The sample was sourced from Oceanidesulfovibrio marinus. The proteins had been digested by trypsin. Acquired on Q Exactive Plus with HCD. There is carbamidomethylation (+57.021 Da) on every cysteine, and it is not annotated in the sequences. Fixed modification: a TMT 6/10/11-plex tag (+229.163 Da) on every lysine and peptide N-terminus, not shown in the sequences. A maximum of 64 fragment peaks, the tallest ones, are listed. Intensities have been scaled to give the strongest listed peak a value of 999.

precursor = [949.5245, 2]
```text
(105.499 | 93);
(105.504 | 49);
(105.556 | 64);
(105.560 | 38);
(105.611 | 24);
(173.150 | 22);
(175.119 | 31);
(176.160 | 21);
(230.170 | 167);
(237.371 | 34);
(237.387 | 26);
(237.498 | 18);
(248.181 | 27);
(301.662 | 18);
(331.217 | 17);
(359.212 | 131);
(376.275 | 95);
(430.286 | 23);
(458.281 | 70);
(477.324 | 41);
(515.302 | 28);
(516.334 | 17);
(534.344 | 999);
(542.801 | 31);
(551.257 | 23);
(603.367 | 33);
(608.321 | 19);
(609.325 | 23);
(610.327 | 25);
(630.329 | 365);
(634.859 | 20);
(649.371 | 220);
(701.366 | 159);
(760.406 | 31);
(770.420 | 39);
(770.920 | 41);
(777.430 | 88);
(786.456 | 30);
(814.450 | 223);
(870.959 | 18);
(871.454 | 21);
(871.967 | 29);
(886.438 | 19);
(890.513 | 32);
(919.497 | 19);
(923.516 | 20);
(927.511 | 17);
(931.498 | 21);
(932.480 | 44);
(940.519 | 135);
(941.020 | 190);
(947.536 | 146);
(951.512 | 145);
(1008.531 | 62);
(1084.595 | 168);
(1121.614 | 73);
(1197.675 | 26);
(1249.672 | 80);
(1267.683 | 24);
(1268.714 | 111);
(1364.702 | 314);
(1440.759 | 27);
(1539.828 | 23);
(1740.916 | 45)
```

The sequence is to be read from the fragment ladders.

The neutral mass calculated from the precursor m/z 949.5245 and charge 2+ is 1897.034 Da.

The y series goes from the C-terminus, and its starting value is water plus a proton (19.018):
y1 376.275: +357.257 = K(+229.16)
y2 477.324: +101.049 = T
y3 534.344: +57.020 = G
y4 649.371: +115.027 = a gap consistent with D
y5 777.430: +128.059 = Q
y6 890.513: +113.083 = L/I
y7 947.536: +57.023 = G
y8 1084.595: +137.059 = H
y9 1197.675: +113.080 = L/I
y10 1268.714: +71.039 = A
y12 1440.759: +172.045 = maybe D + G; order not shown
y13 1539.828: +99.069 = V
Mass difference, last y ion to MH+: 358.21 = E with the terminal +229.16

b series | from N-terminus | start H+ (1.007):
b1 359.212: +358.205 = E with the terminal +229.16
b2 458.281: +99.069 = V
b3 515.302: +57.021 = G
b4 630.329: +115.027 = D
b5 701.366: +71.037 = A
b6 814.450: +113.084 = L/I
b7 951.512: +137.062 = H
b8 1008.531: +57.019 = G
b9 1121.614: +113.083 = L/I
b10 1249.672: +128.058 = Q
b11 1364.702: +115.030 = a gap consistent with D
Going from the last b ion to the whole peptide (MH+ minus water): 515.33 = an unresolved gap

The steps fix EVGDALHGLQ<gap 115.030>GTK, where a mass stands for residues that they leave open. L is written for L/I.

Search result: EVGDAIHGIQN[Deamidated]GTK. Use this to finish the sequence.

- N[Deamidated]: calculated 115.027, observed 115.030
Calculated mass 1897.031 Da; observed 1897.034 Da.

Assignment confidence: very high, 99%
Matched peaks: 376.275 y1 | 477.324 y2 | 534.344 y3 | 649.371 y4 | 777.430 y5 | 890.513 y6 | 947.536 y7 | 1084.595 y8 | 542.801 y8^2 | 1197.675 y9 | 1268.714 y10 | 634.859 y10^2 | 1440.759 y12 | 1539.828 y13 | 770.420 y13^2 | 359.212 b1 | 458.281 b2 | 515.302 b3 | 630.329 b4 | 701.366 b5 | 814.450 b6 | 951.512 b7 | 1008.531 b8 | 1121.614 b9 | 1249.672 b10 | 1364.702 b11 | 516.334 y3-H2O | 760.406 y5-NH3 | 331.217 a1 | 430.286 a2 | 786.456 a6 | 923.516 a7 | 940.519 precursor-H2O^2 | 230.170 cleaved tag | 770.920 y13^2 iso1 | 941.020 precursor-H2O^2 iso1